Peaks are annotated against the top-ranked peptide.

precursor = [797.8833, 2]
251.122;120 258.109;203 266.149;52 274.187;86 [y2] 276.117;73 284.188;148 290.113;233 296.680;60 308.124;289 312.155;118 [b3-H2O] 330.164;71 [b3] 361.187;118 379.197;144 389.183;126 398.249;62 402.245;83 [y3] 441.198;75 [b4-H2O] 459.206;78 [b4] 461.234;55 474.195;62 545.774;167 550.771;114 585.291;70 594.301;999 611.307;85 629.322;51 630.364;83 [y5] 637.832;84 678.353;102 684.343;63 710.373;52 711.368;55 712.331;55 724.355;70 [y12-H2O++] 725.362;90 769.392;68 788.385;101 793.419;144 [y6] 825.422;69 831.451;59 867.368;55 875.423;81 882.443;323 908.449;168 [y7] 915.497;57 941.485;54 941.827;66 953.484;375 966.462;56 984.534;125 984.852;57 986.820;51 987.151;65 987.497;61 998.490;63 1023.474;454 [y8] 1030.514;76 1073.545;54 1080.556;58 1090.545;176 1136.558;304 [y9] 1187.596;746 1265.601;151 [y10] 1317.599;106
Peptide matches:
1. ESLELDDYEVQVR | 99%
Modifications: none; Chemical formula: C68H107N17O27; Share of listed intensity explained: 22%; Bonds covered: 8 of 12; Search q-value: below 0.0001; Protein: Response regulator (MXAN_3605, Q1D6D0); Residues: 22-34; Species: Myxococcus xanthus; Observed mass: 1593.752 Da; Residues the ladder does not order: E1-L3, E9-V10, V12-R13

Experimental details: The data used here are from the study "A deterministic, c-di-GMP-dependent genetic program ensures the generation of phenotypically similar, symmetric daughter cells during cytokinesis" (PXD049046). Source organism: Myxococcus xanthus. Sample details: material: cells; treatment: biotin 100 µM and cephalexin 35 µg/ml; time: 4 h; medium: 1% CTT liquid medium; extract: streptavidin enrichment of biotinylated proteins, on-bead tryptic digest. The protease here was trypsin. Fragmentation by HCD; spectra measured on Orbitrap Exploris 480.